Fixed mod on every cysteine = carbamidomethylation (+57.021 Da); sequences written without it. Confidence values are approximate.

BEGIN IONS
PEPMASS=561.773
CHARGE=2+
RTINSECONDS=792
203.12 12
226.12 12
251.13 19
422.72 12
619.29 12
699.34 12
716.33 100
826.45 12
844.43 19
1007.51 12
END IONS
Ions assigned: 251.13 is a2, 422.72 is y8^2, 619.29 is y6, 716.33 is y7, 844.43 is y8
Suggested sequence: FMKPGGENSR, probability 90%
Modified residues: none; Formula: C47H75N15O15S; Protein match: Sterol carrier protein 2 (Scp2, P32020); Residues whose order the peaks leave open: F1-M2, G5-R10

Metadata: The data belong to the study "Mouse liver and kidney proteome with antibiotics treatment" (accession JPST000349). The sample was obtained from Mus musculus. Proteolytic enzyme: trypsin. Data were collected on TripleTOF 5600.